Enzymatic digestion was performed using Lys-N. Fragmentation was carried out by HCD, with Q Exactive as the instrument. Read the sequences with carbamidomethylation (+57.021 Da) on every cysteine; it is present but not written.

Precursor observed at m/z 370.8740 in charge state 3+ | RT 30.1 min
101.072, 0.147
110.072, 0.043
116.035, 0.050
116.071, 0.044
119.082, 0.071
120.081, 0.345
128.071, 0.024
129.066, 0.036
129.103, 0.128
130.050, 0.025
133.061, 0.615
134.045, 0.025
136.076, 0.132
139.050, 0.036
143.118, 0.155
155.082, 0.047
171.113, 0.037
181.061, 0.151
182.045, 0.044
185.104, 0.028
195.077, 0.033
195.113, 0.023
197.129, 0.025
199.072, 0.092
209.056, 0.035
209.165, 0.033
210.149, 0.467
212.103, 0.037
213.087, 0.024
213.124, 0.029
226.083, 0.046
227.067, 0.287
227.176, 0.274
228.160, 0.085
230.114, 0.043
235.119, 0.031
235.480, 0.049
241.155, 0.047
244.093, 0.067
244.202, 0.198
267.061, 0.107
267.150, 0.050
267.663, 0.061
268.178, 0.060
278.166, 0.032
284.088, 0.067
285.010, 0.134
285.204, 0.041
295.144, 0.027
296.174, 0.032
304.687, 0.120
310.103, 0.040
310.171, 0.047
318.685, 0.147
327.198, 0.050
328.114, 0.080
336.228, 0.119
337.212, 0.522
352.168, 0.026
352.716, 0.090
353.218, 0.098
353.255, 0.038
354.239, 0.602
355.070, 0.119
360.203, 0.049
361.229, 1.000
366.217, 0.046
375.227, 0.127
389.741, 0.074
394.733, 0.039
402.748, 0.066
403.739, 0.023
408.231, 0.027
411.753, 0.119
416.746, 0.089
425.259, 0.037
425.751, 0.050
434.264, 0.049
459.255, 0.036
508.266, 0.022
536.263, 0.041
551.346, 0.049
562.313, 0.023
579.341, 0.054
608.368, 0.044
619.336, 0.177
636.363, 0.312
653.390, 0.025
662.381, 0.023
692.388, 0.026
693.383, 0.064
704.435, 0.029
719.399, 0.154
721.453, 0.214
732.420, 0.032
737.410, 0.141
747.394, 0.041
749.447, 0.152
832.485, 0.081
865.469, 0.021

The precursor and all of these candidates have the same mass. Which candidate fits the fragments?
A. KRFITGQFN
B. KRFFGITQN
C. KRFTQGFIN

B

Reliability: high
Assignments: 133.061: y1, 120.081: Imm-F, 636.363: b5, 721.453: a6, 619.336: b5-NH3, 749.447: b6, 101.072: Imm-Q, 318.685: b5 2+, 375.227: b6 2+, 416.746: b7-H2O 2+, 832.485: b7-H2O, 244.093: y2-NH3, 268.178: b2-NH3, 579.341: b4, 425.751: b7 2+, 116.035: y1-NH3, 551.346: a4, 310.171: b5-NH3 2+, 608.368: a5, 285.204: b2, 732.420: b6-NH3, 352.168: int FFG, 562.313: b4-NH3, 508.266: int RFFG